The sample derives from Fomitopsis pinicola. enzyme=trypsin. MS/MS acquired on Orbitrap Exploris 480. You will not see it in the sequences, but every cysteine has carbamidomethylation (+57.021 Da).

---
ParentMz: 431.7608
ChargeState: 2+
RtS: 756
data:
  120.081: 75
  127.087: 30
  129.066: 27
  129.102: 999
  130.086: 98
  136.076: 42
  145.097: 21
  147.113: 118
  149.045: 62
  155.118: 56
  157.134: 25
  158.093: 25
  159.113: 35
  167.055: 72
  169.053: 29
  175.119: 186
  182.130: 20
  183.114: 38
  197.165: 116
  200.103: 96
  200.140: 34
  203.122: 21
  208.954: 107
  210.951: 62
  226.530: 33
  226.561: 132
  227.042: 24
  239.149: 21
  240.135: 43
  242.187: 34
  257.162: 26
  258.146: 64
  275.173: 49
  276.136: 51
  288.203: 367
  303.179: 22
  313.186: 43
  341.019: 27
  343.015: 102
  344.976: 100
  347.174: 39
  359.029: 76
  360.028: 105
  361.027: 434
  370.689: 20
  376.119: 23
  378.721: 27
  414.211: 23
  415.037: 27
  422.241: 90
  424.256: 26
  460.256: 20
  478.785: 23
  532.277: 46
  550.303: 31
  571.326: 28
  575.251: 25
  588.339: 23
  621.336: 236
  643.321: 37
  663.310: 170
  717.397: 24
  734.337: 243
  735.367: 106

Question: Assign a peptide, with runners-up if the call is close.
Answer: KIAQFQK
Estimated confidence: 0.99
Could also be: nothing close

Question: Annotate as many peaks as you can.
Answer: 120.081 is imm. F, 129.102 is y1-H2O, 130.086 is y1-NH3, 147.113 is y1, 242.187 is b2, 257.162 is y2-H2O, 258.146 is y2-NH3, 275.173 is y2, 422.241 is y3, 424.256 is b4-NH3, 550.303 is y4, 571.326 is b5-NH3, 621.336 is y5, 717.397 is y6-NH3

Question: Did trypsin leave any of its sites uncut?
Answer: The count is 1, after K1.